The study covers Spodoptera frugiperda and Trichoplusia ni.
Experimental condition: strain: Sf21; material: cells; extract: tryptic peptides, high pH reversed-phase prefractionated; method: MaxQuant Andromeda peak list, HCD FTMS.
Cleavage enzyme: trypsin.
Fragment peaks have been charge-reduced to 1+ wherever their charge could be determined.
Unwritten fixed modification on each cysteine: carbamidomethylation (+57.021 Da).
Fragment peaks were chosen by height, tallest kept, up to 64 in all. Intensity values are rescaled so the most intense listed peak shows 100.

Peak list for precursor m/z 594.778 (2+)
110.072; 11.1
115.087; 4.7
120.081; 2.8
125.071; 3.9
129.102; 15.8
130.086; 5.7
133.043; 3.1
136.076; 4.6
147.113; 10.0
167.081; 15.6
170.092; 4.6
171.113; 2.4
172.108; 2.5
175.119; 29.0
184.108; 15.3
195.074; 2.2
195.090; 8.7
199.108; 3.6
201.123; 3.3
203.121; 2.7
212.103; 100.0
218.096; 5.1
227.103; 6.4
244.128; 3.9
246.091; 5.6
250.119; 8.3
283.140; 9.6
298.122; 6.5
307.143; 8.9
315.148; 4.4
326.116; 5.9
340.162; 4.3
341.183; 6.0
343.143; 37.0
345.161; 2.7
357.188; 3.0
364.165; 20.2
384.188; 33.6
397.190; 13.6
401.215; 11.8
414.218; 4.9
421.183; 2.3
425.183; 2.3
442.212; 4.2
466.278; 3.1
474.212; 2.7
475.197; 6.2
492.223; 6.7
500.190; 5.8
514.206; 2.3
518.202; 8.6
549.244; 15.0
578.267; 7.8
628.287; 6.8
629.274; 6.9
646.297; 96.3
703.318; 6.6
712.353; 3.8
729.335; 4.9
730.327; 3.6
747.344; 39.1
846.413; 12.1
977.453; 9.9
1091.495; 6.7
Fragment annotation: 147.113 is y1; 307.143 is y2; 364.165 is y3; 492.223 is y4; 549.244 is y5; 646.297 is y6; 747.344 is y7; 846.413 is y8; 977.453 is y9; 1091.495 is y10; 212.103 is b2; 343.143 is b3; 442.212 is b4; 129.102 is y1-18; 130.086 is y1-17; 474.212 is y4-18; 475.197 is y4-17; 629.274 is y6-17; 729.335 is y7-18; 195.074 is b2-17; 326.116 is b3-17; 425.183 is b4-17; 184.108 is a2; 315.148 is a3; 414.218 is a4; 171.113 is int. TP-28; 199.108 is int. TP; 201.123 is int. VT; 218.096 is int. NM-28; 246.091 is int. NM; 283.140 is int. PGQ; 340.162 is int. PGQG; 345.161 is int. NMV; 384.188 is int. TPGQ; 500.190 is int. PGQGC; 133.043 is imm. C(cam)
Candidate: PNMVTPGQGCK
Chance of being right: 99%
PTMs: only the fixed ones
Elemental formula: C48H81N15O16S2
Bond coverage: 10 of 10
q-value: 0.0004
Measured neutral mass: 1187.541 Da
Order not shown by the fragments: none